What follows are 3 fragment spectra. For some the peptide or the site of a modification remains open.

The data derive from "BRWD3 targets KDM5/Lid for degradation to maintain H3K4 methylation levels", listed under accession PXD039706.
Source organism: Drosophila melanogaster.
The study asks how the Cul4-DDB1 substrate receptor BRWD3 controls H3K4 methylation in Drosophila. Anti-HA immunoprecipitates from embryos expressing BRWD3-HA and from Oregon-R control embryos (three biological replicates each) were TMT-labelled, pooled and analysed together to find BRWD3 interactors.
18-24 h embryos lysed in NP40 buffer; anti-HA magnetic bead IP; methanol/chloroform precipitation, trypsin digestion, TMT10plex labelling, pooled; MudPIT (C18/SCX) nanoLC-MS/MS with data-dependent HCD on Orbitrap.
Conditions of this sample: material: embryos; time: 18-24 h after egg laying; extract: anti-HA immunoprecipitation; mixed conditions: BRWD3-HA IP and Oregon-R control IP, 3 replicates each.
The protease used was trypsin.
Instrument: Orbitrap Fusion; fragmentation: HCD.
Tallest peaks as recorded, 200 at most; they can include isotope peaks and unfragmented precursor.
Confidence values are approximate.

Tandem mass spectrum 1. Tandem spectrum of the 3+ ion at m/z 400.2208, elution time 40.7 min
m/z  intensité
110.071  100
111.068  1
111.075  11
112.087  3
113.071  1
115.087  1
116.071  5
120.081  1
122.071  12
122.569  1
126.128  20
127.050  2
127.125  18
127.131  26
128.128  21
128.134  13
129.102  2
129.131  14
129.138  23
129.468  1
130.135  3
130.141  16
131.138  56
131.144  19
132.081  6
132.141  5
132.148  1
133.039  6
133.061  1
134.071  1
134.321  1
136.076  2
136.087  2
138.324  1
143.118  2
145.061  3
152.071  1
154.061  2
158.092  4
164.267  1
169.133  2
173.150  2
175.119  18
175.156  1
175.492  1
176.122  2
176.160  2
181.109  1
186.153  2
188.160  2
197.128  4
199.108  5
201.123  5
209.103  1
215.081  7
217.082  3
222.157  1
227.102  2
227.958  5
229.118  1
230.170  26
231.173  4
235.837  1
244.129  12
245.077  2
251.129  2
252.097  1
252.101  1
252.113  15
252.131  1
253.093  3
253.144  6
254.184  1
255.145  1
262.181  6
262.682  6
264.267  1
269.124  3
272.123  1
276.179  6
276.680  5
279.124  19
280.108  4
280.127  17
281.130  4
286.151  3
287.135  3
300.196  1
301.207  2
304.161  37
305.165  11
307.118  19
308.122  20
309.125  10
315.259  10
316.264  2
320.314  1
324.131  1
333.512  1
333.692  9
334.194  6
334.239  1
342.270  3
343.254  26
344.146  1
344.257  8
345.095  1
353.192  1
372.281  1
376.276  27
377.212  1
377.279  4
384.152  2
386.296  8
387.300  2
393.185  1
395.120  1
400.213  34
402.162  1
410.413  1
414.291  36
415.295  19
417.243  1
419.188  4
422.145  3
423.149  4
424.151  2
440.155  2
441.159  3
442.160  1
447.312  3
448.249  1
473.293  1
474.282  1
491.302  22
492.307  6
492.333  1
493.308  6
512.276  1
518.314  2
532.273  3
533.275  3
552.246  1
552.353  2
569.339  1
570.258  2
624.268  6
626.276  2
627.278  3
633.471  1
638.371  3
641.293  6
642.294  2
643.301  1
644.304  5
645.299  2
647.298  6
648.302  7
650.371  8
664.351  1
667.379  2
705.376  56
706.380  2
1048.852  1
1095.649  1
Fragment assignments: 175.12 (y1 +R), 304.16 (y2 +E), 419.19 (y3 +D), 532.27 (y4 +L), 647.30 (y5 +D), 343.25 (b1 +[TMT6plex]-L), 414.29 (b2 +A), 276.18 (b3^2 +H), 333.69 (b4^2 +D), 158.09 (y1-NH3), 286.15 (y2-H2O), 287.14 (y2-NH3), 402.16 (y3-NH3), 315.26 (a1), 386.30 (a2), 324.13 (internal AHD), 344.15 (internal DLD), 110.07 (immonium H), 112.09 (immonium R-NH3), 230.17 (cleaved tag), 126.13 (tag reporter), 127.13 (tag reporter), 127.13 (tag reporter), 128.13 (tag reporter), 128.13 (tag reporter), 129.13 (tag reporter), 129.14 (tag reporter), 130.14 (tag reporter), 130.14 (tag reporter), 131.14 (tag reporter), 131.14 (tag reporter), 111.08 (immonium H+i), 132.14 (tag reporter+i), 132.15 (tag reporter+i), 176.12 (y1+i), 231.17 (cleaved tag+i), 276.68 (b3^2+i), 305.17 (y2+i), 316.26 (a1+i), 334.19 (b4^2+i), 344.26 (b1+i), 387.30 (a2+i), 415.30 (b2+i), 533.28 (y4+i), 648.30 (y5+i)
Best candidate: [TMT6plex]-LAHDLDER isolated at M+1, probability 0.99
Mods: a TMT 6/10/11-plex tag on the N-terminus; Protein's organism: Drosophila melanogaster

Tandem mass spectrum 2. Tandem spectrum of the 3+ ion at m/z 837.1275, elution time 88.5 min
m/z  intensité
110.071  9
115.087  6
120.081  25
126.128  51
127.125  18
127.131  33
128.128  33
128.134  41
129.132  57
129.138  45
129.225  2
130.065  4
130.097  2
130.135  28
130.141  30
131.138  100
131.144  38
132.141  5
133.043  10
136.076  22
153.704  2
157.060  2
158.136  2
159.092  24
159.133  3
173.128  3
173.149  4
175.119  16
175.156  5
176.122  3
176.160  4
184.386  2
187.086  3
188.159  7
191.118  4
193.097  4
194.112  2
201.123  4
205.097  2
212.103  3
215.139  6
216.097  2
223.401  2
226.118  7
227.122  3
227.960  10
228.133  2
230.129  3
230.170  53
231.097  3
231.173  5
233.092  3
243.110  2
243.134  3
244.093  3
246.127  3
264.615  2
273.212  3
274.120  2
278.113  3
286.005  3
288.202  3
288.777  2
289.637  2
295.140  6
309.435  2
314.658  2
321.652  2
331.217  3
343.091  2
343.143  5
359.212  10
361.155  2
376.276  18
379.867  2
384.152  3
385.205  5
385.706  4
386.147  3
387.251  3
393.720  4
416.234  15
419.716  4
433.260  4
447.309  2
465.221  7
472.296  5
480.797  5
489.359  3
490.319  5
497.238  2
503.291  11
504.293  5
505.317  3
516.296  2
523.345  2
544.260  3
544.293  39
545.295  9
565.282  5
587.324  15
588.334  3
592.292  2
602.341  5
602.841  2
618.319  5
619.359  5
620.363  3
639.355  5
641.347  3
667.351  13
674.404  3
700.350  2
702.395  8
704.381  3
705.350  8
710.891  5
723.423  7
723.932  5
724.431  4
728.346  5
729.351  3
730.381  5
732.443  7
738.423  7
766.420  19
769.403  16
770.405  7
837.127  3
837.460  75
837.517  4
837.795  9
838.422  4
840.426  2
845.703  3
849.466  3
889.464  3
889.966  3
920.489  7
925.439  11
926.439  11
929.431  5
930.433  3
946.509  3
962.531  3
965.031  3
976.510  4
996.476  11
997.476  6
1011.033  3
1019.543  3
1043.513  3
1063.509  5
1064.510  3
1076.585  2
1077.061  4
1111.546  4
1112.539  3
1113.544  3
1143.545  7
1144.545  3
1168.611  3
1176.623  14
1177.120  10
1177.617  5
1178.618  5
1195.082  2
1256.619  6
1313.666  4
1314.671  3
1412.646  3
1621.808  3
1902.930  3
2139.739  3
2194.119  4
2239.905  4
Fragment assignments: 376.28 (y1 +K[TMT6plex]), 490.32 (y2 +N), 619.36 (y3 +E), 732.44 (y4 +L), 976.51 (y6 +ED), 1019.54 (y13^2), 359.21 (b1 +[TMT6plex]-E), 472.30 (b2 +L), 587.32 (b3 +D), 730.38 (b4 +E[Methyl]), 1063.51 (b7 +AFD), 710.89 (b8^2 +K[TMT6plex]), 889.46 (b11^2 +IED), 602.34 (y3-NH3), 1011.03 (y13-NH3^2), 331.22 (a1), 837.13 (precursor^3), 120.08 (immonium F), 230.17 (cleaved tag), 126.13 (tag reporter), 127.13 (tag reporter), 127.13 (tag reporter), 128.13 (tag reporter), 128.13 (tag reporter), 129.13 (tag reporter), 129.14 (tag reporter), 130.14 (tag reporter), 130.14 (tag reporter), 131.14 (tag reporter), 131.14 (tag reporter), 132.14 (tag reporter+i), 231.17 (cleaved tag+i), 620.36 (y3+i), 889.97 (b11^2+i), 1064.51 (b7+i)
Best candidate: [TMT6plex]-ELDE[Methyl]AFDK[TMT6plex]IEDLENK[TMT6plex], probability 0.85 / something unlisted, probability 0.15
Mods: a TMT 6/10/11-plex tag on the N-terminus, methylation on E4, a TMT 6/10/11-plex tag on K8 and a TMT 6/10/11-plex tag on K15; Protein's organism: Drosophila melanogaster

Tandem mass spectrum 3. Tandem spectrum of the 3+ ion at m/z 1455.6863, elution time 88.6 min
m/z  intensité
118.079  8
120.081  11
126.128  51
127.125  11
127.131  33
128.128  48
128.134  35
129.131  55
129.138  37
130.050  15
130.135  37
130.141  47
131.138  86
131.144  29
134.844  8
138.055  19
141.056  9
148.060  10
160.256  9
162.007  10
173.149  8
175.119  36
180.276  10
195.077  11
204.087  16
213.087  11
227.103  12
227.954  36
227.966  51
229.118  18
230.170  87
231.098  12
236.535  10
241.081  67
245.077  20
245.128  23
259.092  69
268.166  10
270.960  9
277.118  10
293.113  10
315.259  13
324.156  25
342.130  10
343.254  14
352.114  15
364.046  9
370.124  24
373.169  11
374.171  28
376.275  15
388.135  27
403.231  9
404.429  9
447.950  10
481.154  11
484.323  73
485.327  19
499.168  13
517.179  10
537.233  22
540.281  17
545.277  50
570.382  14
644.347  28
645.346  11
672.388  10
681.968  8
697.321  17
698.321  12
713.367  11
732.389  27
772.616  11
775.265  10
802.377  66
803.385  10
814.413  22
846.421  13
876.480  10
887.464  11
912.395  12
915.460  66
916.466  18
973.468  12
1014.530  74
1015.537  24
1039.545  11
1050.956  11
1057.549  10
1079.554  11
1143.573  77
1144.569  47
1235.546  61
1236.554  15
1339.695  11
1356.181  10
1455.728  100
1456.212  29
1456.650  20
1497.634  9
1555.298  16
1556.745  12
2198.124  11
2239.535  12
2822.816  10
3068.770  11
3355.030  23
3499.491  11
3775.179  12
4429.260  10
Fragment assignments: 912.40 (y7), 1235.55 (y10 +PPE), 545.28 (b3 +[TMT6plex]-AED), 802.38 (b5 +QE), 915.46 (b6 +L), 1014.53 (b7 +V), 1143.57 (b8 +E), 1339.70 (b10 +PV), 245.08 (y2-H2O), 1556.75 (b24-NH3^2), 887.46 (a6), 268.17 (internal PVA), 324.16 (internal PEP), 374.17 (internal EPF), 537.23 (internal PFEY), 697.32 (internal PPEPFE), 120.08 (immonium F), 230.17 (cleaved tag), 126.13 (tag reporter), 127.13 (tag reporter), 127.13 (tag reporter), 128.13 (tag reporter), 128.13 (tag reporter), 129.13 (tag reporter), 129.14 (tag reporter), 130.14 (tag reporter), 130.14 (tag reporter), 131.14 (tag reporter), 131.14 (tag reporter), 698.32 (internal PPEPFE+i), 803.39 (b5+i), 916.47 (b6+i), 1015.54 (b7+i), 1144.57 (b8+i), 1236.55 (y10+i)
Best candidate: [TMT6plex]-AEDQELVEPVAAFGPM[Oxidation]NDEEK[TMT6plex]EPEPPEPFEYIED isolated at M+1, probability 0.45 / [TMT6plex]-AEDQELVEPVAAFGPMNDEEK[TMT6plex]EP[Oxidation]EPPEPFEYIED isolated at M+1, probability 0.05 / [TMT6plex]-AEDQELVEPVAAFGP[Oxidation]MNDEEK[TMT6plex]EPEPPEPFEYIED isolated at M+1, probability 0.05 / something unlisted, probability 0.45
Too few site-determining ions to place the modification firmly.